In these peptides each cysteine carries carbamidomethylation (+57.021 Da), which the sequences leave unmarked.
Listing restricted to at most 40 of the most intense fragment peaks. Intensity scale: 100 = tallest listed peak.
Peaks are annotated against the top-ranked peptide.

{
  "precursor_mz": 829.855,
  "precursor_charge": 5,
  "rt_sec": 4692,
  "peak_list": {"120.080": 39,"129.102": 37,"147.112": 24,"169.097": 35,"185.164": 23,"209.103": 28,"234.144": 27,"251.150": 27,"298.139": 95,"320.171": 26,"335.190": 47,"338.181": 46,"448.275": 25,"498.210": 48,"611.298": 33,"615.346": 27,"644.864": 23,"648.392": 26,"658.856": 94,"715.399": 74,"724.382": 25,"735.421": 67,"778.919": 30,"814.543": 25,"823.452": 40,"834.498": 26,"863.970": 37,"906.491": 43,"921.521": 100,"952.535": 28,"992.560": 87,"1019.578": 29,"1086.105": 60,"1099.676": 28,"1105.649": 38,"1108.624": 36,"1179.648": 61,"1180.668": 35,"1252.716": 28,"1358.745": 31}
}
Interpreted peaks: 147.112 [y1 +K]; 234.144 [y2 +S]; 335.190 [y3 +T]; 448.275 [y4 +L]; 648.392 [y6 +TV]; 735.421 [y7 +S]; 834.498 [y8 +V]; 921.521 [y9 +S]; 992.560 [y10 +A]; 1105.649 [y11 +L]; 1252.716 [y12 +F]; 952.535 [y18^2]; 1086.105 [y21^2 +PAV]; 1358.745 [y26^2]; 338.181 [b3 +LSH]; 498.210 [b4 +C]; 611.298 [b5 +L]; 724.382 [b6 +L]; 823.452 [b7 +V]; 1108.624 [b10 +TLA]; 1179.648 [b11 +A]; 658.856 [b12^2 +H]; 715.399 [b13^2 +L]; 863.970 [b16^2 +PAE]; 129.102 [y1-H2O]; 320.171 [b3-H2O]; 906.491 [b8-H2O]; 1019.578 [b9-H2O]; 169.097 [internal PA]; 209.103 [internal AH]; 251.150 [internal HL]; 298.139 [internal PAE]; 120.080 [imm(F)]
Peptide: LSHCLLVTLAAHLPAEFTPAVHASLDKFLASVSTVLTSK
Probability: 0.99
Modified residues: only the fixed ones
Calculated mass: 4144.2395 Da
Explained intensity: 88%
Backbone bonds with an ion: 23 of 38
Source protein: Hemoglobin subunit alpha (HBA1, P69905)
Protein positions: 102-140

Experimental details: Organism(s): Homo sapiens. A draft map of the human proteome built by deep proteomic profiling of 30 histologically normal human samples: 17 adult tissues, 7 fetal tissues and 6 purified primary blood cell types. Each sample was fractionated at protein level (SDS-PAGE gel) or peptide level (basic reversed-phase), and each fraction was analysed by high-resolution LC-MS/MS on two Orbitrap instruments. Conditions of this sample: clinical group: histologically normal; time: fetal; material: heart; extract: basic reversed-phase peptide fractionation; method: basic reversed-phase fractionation, LTQ Orbitrap Elite; fraction: 02. Tandem mass spectra were obtained by HCD.